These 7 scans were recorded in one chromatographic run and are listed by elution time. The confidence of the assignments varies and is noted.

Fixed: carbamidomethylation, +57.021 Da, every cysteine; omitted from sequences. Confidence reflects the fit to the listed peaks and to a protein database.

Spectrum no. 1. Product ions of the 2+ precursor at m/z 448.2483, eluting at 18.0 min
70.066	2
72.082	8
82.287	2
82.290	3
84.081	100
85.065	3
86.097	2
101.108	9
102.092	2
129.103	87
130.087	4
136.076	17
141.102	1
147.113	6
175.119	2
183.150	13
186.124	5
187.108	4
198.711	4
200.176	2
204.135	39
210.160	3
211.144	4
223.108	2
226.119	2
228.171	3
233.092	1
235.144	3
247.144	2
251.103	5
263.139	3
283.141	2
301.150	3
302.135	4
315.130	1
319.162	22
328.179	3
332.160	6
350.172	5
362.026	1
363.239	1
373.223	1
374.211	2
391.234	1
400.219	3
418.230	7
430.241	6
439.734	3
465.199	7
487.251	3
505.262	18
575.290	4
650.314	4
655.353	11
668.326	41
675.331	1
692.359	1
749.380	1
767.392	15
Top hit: KVYSVDGK - secure, 99%
Formula: C40H66N10O13; Intensity explained: 87%; Backbone bonds with an ion: 7 of 7; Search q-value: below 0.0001
Labelled peaks:
K-NH3 immonium	84.081
y1-H2O	129.103
y6	668.326
y2	204.135
y3	319.162
y5	505.262
Y immonium	136.076
y7	767.392
a1	101.108
V immonium	72.082
y4	418.230
int. YSVD	465.199
int. VYS-H2O	332.160
y1	147.113
y2-H2O	186.124
int. YS	251.103
int. VYS	350.172
y2-NH3	187.108
y1-NH3	130.087
y6-H2O	650.314
y3-NH3	302.135
b2-NH3	211.144
y3-H2O	301.150
p-NH3++	439.734
b2-H2O	210.160
y5-H2O	487.251
b2	228.171
y4-H2O	400.219
int. VY-CO	235.144
int. VY	263.139
int. YS-CO	223.108
b3-NH3	374.211
a2	200.176
b6	692.359
b3-H2O	373.223
b7	749.380
b6-NH3	675.331
int. YS-H2O	233.092
a3	363.239
b3	391.234

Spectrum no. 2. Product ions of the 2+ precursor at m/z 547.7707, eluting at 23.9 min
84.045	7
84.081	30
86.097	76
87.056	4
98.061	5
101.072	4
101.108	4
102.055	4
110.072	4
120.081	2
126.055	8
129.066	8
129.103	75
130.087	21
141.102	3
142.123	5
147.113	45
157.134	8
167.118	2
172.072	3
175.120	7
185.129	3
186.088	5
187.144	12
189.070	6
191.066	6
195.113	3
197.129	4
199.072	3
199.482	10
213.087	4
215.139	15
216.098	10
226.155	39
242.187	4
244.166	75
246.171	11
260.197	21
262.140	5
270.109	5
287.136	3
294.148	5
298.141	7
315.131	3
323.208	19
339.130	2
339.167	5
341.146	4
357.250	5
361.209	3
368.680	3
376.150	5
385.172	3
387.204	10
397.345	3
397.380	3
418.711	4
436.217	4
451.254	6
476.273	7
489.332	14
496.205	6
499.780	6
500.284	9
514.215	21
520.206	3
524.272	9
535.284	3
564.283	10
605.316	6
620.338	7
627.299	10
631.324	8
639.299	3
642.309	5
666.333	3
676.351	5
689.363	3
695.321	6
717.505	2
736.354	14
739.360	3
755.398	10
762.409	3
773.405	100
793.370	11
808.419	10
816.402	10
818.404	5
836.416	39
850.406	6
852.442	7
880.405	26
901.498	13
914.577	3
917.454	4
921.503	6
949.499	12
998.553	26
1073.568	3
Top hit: LTGQMGNVM(ox)K - probable, 95%
Formula: C44H79N13O15S2; Intensity explained: 41%; Backbone bonds with an ion: 5 of 9; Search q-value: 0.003
Labelled peaks:
L/I immonium	86.097
y1-H2O	129.103
a3	244.166
y1	147.113
K-NH3 immonium	84.081
y8	880.405
y1-NH3	130.087
b2	215.139
a2	187.144
y5	564.283
y8-CH4SO	816.402
y5-CH4SO	500.284
y6-CH4SO	631.324
Q-NH3 immonium	84.045
y6	695.321
y2	294.148
b2-H2O	197.129
Q immonium	101.072
N immonium	87.056
K immonium	101.108
y9-CH4SO	917.454
int. TGQ	287.136

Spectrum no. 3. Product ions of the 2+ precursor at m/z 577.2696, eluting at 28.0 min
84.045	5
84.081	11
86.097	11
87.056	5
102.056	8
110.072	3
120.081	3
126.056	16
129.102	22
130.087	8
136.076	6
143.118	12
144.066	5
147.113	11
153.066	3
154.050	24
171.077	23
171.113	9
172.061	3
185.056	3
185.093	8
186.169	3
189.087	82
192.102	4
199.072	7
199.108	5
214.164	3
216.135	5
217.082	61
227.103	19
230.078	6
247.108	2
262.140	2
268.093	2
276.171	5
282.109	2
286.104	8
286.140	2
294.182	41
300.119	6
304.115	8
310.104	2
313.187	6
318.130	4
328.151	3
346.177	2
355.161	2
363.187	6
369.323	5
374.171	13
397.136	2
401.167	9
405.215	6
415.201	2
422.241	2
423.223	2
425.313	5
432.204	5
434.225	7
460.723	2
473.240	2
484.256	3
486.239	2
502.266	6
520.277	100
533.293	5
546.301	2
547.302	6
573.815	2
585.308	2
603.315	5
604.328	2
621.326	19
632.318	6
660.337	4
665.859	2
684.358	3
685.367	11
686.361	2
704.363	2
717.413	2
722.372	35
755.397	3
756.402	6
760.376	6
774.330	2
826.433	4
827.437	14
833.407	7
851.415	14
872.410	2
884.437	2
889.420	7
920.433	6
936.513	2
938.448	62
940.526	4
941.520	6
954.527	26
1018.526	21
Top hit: YTEQSICPR - favoured, 70%; else something unlisted - outside chance, 30%
Labelled peaks:
L/I immonium	86.097
E immonium	102.056
y7	889.420
Y immonium	136.076
y5	632.318
y6	760.376
y3	432.204
E-H2O immonium	84.045
b2-H2O	247.108
y7-NH3	872.410
Another precursor seems to contribute: VADNPSKPGM(ox)LAVATDK (3+, m/z 577.30): y1 147.113, b2 171.113, y2 262.140, b3 286.140, y3 363.187, y4 434.225, y5 533.293, y6 604.328, y7 717.413, y10 1018.526

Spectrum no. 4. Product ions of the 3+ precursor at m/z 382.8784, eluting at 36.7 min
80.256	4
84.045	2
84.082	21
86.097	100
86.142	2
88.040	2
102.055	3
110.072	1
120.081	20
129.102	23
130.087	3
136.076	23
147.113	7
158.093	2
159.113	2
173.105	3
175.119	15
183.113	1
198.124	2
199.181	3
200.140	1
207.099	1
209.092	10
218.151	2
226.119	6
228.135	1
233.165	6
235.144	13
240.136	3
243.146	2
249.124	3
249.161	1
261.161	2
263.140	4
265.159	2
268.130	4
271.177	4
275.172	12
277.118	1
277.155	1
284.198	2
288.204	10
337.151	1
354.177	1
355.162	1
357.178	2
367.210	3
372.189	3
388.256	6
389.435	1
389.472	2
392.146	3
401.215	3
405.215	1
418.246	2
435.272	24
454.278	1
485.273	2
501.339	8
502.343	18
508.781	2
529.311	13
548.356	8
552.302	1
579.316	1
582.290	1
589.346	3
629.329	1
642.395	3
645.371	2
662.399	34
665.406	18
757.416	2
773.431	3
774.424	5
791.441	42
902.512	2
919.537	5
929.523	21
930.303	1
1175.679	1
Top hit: IFEDLPERK - uncertain, 45%; else LFEDLPERK - uncertain, 45%
Labelled peaks (top candidate):
L/I immonium	86.097
y1-H2O	129.102
K-NH3 immonium	84.082
F immonium	120.081
y4	529.311
y1	147.113
a2	233.165
int. FED	392.146
y5	642.395
E immonium	102.055
y1-NH3	130.087
b3-H2O	372.189
b2	261.161
y4++	265.159
E-H2O immonium	84.045
D immonium	88.040
y6	757.416
Another precursor seems to contribute: INKENLFLR (3+, m/z 382.89): y1 175.119, b2 228.135, y2 288.204, y3 435.272, b4 485.273, y4 548.356, y5 662.399, y6 791.441, y7 919.537

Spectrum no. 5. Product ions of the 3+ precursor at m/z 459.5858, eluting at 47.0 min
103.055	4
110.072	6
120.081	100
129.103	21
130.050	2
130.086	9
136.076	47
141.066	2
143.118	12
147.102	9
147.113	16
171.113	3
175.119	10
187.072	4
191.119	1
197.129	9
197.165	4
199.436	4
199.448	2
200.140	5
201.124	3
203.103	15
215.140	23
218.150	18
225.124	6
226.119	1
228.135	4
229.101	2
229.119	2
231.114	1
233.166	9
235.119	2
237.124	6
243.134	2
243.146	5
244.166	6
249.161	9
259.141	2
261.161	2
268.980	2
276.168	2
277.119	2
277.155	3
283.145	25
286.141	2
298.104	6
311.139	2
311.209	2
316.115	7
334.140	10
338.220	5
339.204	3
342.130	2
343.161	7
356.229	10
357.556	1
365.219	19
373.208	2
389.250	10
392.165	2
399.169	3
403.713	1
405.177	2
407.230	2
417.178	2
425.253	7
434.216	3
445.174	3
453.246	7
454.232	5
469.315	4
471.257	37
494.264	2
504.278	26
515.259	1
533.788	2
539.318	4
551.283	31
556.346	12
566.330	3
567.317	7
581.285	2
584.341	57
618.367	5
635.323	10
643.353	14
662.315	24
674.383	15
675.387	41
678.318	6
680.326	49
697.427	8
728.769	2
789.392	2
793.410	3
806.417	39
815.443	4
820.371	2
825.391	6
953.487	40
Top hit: KNIDILEGEFAK - secure, 99%
Formula: C62H101N15O20; Intensity explained: 53%; Backbone bonds with an ion: 10 of 11; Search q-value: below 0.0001
Labelled peaks:
F immonium	120.081
b5	584.341
y6	680.326
b4	471.257
y5	551.283
y6-H2O	662.315
int. LE-CO	215.140
y1-H2O	129.103
y3	365.219
y2	218.150
y1	147.113
a5	556.346
b3	356.229
int. GEF	334.140
y1-NH3	130.086
b6	697.427
int. NID	343.161
b5-NH3	567.317
b4-H2O	453.246
int. EGE	316.115
int. EGE-H2O	298.104
int. LE-H2O	225.124
b4-NH3	454.232
b2	243.146
b3-H2O	338.220
y2-H2O	200.140
int. EG	187.072
int. NI	228.135
y7	793.410
y2-NH3	201.124
b3-NH3	339.204
b5-H2O	566.330
int. ID	229.119
int. GEFA	405.177
int. EF	277.119
int. LE	243.134
y4	494.264
b2-NH3	226.119
Another precursor seems to contribute: FYLFYNRPEK (3+, m/z 459.57): b2 311.139, y3 373.208, y5 643.353, y6 806.417, y7 953.487

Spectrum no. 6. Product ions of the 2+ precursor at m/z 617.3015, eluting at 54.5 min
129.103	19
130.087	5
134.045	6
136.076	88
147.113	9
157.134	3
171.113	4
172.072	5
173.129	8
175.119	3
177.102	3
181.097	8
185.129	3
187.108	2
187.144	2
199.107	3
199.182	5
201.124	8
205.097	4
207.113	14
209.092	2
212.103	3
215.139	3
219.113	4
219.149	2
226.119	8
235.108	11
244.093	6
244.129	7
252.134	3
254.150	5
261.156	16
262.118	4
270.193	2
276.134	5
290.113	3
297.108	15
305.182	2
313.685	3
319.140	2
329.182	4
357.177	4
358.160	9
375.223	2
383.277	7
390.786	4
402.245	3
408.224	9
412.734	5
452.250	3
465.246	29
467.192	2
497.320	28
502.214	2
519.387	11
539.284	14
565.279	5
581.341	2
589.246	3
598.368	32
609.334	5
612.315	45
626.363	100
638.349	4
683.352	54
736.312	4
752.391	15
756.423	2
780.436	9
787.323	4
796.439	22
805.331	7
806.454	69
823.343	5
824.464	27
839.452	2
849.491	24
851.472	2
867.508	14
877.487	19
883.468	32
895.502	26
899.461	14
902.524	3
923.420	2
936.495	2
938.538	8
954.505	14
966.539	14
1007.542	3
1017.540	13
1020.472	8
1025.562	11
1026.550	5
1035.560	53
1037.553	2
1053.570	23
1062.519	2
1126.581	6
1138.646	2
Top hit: GNYFNVSFGTK - probable, 90%
Formula: C57H80N14O17; Intensity explained: 16%; Backbone bonds with an ion: 8 of 10; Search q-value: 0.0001
Labelled peaks:
Y immonium	136.076
y1-H2O	129.103
y7	752.391
y8	899.461
y5	539.284
y1	147.113
b2	172.072
y1-NH3	130.087
y6	638.349
y4	452.250
y9	1062.519
y3	305.182
Another precursor seems to contribute: RIINEPTAASLAFGFNK (3+, m/z 617.00): y2 261.156, b2 270.193, b3 383.277, y3 408.224, y4 465.246, b4 497.320, y5 612.315, b5 626.363, y6 683.352, y7 796.439, b7 824.464, y8 883.468, b8 895.502, y9 954.505, b9 966.539, b10 1053.570, y11 1126.581

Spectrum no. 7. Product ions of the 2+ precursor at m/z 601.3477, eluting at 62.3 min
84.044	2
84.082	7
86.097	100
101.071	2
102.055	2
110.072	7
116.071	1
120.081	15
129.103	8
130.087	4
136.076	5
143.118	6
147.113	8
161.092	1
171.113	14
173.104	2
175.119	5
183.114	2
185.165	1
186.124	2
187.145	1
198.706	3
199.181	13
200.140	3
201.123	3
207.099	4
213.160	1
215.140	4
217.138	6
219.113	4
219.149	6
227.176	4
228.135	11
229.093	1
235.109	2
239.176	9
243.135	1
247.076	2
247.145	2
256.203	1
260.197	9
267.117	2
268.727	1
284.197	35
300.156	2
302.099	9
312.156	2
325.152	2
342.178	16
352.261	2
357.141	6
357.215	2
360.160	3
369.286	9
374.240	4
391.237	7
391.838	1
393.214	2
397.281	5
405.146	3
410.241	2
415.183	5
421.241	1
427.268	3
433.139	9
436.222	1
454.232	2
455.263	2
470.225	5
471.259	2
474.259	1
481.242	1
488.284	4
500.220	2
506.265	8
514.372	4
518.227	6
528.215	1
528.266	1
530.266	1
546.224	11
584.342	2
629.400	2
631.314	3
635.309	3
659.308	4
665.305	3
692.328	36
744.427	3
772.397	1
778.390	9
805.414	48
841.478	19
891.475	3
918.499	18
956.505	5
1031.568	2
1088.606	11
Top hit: IGLIIGEDMIK - secure, 99%
Formula: C54H96N12O16S; Intensity explained: 60%; Backbone bonds with an ion: 10 of 10; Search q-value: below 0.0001
Labelled peaks:
L/I immonium	86.097
y7	805.414
y6	692.328
b3	284.197
y8	918.499
b2	171.113
int. LI-CO	199.181
y10	1088.606
y2	260.197
int. GEDM	433.139
int. GED	302.099
a4	369.286
y1-H2O	129.103
y4	506.265
y1	147.113
K-NH3 immonium	84.082
y3	391.237
a2	143.118
b4	397.281
int. IGED	415.183
int. LI	227.176
y1-NH3	130.087
int. DMI	360.160
y5	635.309
int. DM	247.076
int. IGE	300.156
E-H2O immonium	84.044
E immonium	102.055
a3	256.203

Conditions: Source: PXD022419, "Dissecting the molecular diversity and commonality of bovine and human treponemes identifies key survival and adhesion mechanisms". Conditions of this sample: organism: Treponema phagedenis; material: cell pellet. Digest: trypsin. Acquisition instrument: Q Exactive.